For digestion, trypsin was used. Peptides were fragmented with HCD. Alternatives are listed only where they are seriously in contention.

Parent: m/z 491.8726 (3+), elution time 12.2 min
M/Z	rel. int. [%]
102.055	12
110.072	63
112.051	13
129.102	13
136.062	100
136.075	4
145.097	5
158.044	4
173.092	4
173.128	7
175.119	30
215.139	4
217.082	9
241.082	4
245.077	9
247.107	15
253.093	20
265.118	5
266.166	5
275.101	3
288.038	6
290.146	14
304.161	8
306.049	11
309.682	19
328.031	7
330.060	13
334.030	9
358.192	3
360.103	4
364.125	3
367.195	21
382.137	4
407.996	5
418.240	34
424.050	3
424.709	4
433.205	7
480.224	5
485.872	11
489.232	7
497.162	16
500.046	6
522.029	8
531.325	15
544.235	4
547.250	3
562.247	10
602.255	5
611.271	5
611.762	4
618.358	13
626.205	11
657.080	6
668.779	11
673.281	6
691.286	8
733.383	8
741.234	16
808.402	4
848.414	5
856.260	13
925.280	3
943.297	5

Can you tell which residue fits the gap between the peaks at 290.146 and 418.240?
The interval measures 128.094 and matches lysine (K), residue mass 128.095.

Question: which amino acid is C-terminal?
Arginine, written R.

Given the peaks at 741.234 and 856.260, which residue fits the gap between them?
The gap equals 115.026 and corresponds to aspartate (D), which has a residue mass of 115.027.

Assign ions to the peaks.
y1 +R 175.119, y2 +D 290.146, y3 +K 418.240, y4 +L 531.325, y4 2+ 266.166, y5 +S 618.358, y5 2+ 309.682, y6 +D 733.383, y6 2+ 367.195, y7 +D 848.414, y7 2+ 424.709, y8 2+ +E 489.232, y10 2+ +ED 611.271, y11 2+ +D 668.779, b2 +HD 253.093, b3 +E 382.137, b4 +D 497.162, b5 +E 626.205, b6 +D 741.234, b7 +D 856.260, b8 +S 943.297, y6-H2O 2+ 358.192, y8-H2O 2+ 480.224, y10-H2O 2+ 602.255, b3-H2O 364.125, b8-H2O 925.280, precursor-H2O 3+ 485.872, DE-CO internal 217.082, DE internal 245.077, DED internal 360.103, Imm-E 102.055, Imm-H 110.072

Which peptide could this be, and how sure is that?
HDEDEDDSLKDR
Certainty: 0.90